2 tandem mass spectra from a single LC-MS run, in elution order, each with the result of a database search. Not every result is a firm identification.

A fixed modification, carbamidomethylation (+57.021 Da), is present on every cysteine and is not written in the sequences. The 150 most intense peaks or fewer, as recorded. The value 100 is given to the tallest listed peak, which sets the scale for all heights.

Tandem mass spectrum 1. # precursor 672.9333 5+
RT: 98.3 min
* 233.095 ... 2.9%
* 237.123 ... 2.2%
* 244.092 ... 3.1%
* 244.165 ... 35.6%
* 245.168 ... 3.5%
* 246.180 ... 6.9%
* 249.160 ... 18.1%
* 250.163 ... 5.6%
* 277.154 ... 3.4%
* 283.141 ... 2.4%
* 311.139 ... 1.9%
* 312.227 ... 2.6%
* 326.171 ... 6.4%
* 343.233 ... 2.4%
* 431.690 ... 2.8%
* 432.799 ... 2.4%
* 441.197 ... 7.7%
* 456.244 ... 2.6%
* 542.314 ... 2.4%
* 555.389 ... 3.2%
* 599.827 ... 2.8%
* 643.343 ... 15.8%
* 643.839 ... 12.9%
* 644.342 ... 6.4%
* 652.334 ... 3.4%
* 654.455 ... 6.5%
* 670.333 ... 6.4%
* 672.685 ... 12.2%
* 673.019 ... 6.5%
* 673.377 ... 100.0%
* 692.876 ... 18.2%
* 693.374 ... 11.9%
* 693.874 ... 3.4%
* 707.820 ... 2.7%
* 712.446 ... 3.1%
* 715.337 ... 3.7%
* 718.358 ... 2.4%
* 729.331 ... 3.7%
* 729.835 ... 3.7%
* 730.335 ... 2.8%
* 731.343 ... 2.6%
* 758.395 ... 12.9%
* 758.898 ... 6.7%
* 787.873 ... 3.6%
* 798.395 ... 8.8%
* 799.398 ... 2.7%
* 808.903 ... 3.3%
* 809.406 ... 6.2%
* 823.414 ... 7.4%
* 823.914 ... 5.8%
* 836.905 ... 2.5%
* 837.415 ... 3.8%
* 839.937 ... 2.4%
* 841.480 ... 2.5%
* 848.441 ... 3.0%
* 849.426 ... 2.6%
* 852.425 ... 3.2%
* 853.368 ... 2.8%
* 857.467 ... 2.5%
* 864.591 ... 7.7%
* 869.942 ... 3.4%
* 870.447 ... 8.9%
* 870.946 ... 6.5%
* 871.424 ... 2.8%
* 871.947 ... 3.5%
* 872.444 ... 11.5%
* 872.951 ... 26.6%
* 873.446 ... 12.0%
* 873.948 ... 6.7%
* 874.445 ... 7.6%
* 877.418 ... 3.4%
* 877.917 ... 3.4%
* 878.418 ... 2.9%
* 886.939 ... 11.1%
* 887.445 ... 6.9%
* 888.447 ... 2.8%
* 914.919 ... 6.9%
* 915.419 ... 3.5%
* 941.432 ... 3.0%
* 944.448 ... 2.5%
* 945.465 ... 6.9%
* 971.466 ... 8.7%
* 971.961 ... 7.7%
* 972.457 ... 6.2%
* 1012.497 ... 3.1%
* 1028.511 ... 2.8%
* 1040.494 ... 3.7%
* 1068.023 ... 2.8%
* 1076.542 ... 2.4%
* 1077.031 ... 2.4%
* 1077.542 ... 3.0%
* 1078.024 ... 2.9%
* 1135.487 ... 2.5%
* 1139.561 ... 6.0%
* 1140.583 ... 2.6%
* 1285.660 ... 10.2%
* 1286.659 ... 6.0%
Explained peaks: no ion series assigned
Proposed peptide: no reliable match

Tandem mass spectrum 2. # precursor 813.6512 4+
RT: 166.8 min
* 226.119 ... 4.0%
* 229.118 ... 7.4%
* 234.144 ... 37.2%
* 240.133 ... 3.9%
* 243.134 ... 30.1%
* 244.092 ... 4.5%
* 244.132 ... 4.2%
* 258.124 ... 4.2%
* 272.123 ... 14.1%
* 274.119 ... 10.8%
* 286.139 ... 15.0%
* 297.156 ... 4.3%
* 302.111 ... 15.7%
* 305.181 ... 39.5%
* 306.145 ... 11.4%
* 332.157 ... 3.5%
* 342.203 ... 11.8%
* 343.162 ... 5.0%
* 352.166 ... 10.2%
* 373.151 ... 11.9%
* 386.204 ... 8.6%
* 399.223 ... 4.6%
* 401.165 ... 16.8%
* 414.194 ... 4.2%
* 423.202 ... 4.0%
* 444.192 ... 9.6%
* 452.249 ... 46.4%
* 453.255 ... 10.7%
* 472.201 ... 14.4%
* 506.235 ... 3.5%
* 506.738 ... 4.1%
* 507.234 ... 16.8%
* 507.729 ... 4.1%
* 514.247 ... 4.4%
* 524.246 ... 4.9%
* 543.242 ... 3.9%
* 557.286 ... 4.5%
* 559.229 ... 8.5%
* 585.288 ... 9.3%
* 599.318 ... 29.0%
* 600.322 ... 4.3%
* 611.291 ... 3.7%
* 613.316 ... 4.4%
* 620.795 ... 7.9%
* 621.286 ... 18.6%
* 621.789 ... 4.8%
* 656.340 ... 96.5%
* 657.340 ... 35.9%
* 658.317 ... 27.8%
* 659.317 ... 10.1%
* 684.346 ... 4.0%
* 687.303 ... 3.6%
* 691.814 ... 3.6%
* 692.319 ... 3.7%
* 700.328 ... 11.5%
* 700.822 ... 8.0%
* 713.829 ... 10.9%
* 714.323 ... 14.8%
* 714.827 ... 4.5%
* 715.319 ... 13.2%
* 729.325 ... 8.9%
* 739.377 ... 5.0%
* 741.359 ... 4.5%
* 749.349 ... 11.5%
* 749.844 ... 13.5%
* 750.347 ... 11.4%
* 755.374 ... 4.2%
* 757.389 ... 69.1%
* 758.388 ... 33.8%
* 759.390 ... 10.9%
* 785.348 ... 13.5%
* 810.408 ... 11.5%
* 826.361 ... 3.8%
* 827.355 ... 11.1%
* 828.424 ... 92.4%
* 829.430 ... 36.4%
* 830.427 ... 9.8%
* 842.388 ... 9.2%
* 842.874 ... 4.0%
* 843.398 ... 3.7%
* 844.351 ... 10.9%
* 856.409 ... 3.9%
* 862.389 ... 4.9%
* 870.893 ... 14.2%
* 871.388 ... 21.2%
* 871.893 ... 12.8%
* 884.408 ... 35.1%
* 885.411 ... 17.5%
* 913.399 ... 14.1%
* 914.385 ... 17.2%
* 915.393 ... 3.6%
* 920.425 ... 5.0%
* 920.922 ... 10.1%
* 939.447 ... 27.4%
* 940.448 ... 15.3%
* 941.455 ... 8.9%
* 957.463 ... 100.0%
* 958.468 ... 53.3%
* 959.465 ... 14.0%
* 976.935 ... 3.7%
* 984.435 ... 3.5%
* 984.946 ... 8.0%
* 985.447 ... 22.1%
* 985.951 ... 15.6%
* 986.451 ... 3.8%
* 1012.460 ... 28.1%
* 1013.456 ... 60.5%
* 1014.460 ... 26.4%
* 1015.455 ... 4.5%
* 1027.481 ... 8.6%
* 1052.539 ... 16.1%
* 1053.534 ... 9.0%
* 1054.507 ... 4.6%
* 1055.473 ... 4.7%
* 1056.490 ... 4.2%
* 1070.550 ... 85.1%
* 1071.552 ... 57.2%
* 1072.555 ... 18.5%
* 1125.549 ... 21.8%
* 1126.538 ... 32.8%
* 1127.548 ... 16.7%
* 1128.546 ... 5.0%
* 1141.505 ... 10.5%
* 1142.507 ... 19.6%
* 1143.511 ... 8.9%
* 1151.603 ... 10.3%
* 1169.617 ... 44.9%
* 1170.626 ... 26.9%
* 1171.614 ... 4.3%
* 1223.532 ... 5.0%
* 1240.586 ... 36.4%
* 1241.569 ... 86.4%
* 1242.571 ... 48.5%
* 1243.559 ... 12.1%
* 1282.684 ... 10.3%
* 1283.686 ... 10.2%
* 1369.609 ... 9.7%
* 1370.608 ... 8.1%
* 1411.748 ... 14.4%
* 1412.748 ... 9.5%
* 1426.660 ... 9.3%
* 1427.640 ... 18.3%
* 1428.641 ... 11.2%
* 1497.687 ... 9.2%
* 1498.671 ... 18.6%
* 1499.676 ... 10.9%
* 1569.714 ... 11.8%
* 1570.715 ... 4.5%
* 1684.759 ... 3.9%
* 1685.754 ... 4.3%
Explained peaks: 234.144 y2; 305.181 y3; 452.249 y4; 599.318 y5; 656.340 y6; 757.389 y7; 828.424 y8; 957.463 y9; 1070.550 y10; 1169.617 y11; 1411.748 y13; 658.317 b6; 755.374 b7; 884.408 b8; 1013.456 b9; 507.234 b9²⁺; 1126.538 b10; 1241.569 b11; 621.286 b11²⁺; 1427.640 b12; 714.323 b12²⁺; 1498.671 b13; 749.844 b13²⁺; 1569.714 b14; 1684.759 b15; 842.874 b15²⁺; 871.388 b16²⁺; 920.922 b17²⁺; 985.447 b18²⁺; 739.377 y7-H2O; 810.408 y8-H2O; 939.447 y9-H2O; 1052.539 y10-H2O; 1151.603 y11-H2O; 1054.507 y20-H2O²⁺; 1240.586 y23-NH3²⁺; 240.133 b3-H2O; 862.389 b16-H2O²⁺; 229.118 int. ID; 243.134 int. Q[Deamidated]I; 244.092 int. ADG; 258.124 int. WA; 272.123 int. DGV; 274.119 int. DW-CO; 286.139 int. GVE; 302.111 int. DW; 306.145 int. TGF; 342.203 int. VEI; 343.162 int. ADGV; 352.166 int. GFF; 373.151 int. DWA; 399.223 int. GVEI; 401.165 int. DGVE; 423.202 int. GFFA; 453.255 y4 isotope; 600.322 y5 isotope; 621.789 b11²⁺ isotope; 657.340 y6 isotope; 659.317 b6 isotope; 714.827 b12²⁺ isotope; 750.347 b13²⁺ isotope; 758.388 y7 isotope; 759.390 y7 2nd isotope; 829.430 y8 isotope; 830.427 y8 2nd isotope; 871.893 b16²⁺ isotope; 885.411 b8 isotope; 940.448 y9-H2O isotope; 941.455 y9-H2O 2nd isotope; 958.468 y9 isotope; 959.465 y9 2nd isotope; 985.951 b18²⁺ isotope; 986.451 b18²⁺ 2nd isotope; 1014.460 b9 isotope; 1015.455 b9 2nd isotope; 1053.534 y10-H2O isotope; 1071.552 y10 isotope; 1072.555 y10 2nd isotope; 1127.548 b10 isotope; 1128.546 b10 2nd isotope; 1170.626 y11 isotope; 1242.571 b11 isotope; 1412.748 y13 isotope; 1428.641 b12 isotope; 1499.676 b13 isotope; 1570.715 b14 isotope; 1685.754 b15 isotope
Proposed peptide: VSAERDPEQ[Deamidated]IDWAADGVEIVLEATGFFASK (confidence 0.95)
Modified residues: deamidation on Q9 | Theoretical neutral mass: 3250.5670 Da | Mass error: +2.7 ppm | Intensity explained: 79% | Bonds covered: 23 of 29 | Stretches of unproven order: V1-D6, S29-K30

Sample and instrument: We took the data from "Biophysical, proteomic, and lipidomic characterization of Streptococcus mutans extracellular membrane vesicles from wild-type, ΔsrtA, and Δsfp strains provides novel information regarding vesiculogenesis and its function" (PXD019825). Source organism: Streptococcus mutans serotype C. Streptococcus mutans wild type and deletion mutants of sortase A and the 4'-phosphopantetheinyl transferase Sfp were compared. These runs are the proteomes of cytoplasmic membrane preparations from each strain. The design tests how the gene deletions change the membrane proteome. The protease here was trypsin. Mass spectrometer used: Q Exactive HF.